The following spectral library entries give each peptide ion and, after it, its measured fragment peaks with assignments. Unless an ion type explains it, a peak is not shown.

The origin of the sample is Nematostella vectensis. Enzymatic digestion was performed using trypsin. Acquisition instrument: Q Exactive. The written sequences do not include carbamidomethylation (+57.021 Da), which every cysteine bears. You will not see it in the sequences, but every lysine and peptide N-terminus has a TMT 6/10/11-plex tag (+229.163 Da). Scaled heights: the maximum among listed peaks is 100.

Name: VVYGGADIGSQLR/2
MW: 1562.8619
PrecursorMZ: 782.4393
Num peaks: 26
101.0709 8 immonium Q
112.0867 3 immonium R-NH3
136.0753 6 immonium Y
158.0919 7 y1-NH3
175.1183 34 y1
216.0971 3 internal-SQ
230.1694 100 tag ion
271.1750 4 y2-NH3
288.2021 4 y2
301.2424 27 a1
329.2373 47 b1
400.3113 6 a2
428.3057 27 b2
591.3679 10 b3
648.3878 4 b4
673.3965 48 y6
705.4111 4 b5
773.4339 6 parent-H2O²⁺
776.4470 6 b6
788.4266 3 y7
891.4735 35 b7
916.4786 4 y9
973.5024 16 y10
1061.5851 5 b9
1136.5656 23 y11
1235.6321 31 y12
Confidence: 99%

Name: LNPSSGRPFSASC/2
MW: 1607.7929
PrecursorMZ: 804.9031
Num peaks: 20
179.0478 15 y1
230.1694 100 tag ion
266.0791 18 y2
314.1485 5 internal-PFS-H2O
315.2581 26 a1
332.1584 5 internal-PFS
343.2529 40 b1
429.3006 10 a2
457.2962 37 b2
471.2707 13 b7²⁺
511.2839 7 b8-NH3²⁺
641.3794 5 b4
668.2684 9 y6
672.3624 5 b11²⁺
715.8801 8 b12²⁺
881.3893 4 y8
924.5063 19 b7-NH3
1055.4546 4 y10
1152.5071 42 y11
1266.5480 31 y12
Confidence: 99%